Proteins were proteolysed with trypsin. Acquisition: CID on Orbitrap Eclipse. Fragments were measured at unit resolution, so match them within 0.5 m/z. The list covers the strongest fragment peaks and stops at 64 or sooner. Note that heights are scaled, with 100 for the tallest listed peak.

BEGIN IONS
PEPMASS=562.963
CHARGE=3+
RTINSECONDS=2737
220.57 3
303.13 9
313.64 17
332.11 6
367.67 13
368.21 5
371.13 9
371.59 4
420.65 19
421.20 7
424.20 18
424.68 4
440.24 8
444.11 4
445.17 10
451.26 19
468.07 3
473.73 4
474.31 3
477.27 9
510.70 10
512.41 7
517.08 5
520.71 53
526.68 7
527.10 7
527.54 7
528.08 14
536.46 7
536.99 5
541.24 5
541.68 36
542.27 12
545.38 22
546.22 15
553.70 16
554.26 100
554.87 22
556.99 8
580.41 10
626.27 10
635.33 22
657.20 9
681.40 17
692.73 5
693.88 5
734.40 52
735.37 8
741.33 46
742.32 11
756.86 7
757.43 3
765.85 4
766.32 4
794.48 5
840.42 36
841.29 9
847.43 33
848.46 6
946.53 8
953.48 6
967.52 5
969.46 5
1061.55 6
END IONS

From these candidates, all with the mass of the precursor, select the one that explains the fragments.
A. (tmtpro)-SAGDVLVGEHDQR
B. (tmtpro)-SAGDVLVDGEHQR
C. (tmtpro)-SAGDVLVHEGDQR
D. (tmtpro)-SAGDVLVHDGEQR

Chosen: B ((tmtpro)-SAGDVLVDGEHQR).

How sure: 99%
Matched peaks:
220.57,y3^2
303.13,y2
313.64,y5^2
367.67,b5^2
371.13,y6^2
420.65,y7^2
424.20,b6^2
440.24,y3
473.73,b7^2
477.27,y8^2
526.68,y9^2
556.99,prec-H2O^3
626.27,y5
635.33,b4
734.40,b5
735.37,b5 isotope
741.33,y6
742.32,y6 isotope
756.86,b12^2
840.42,y7
841.29,y7 isotope
847.43,b6
848.46,b6 isotope
946.53,b7
953.48,y8
1061.55,b8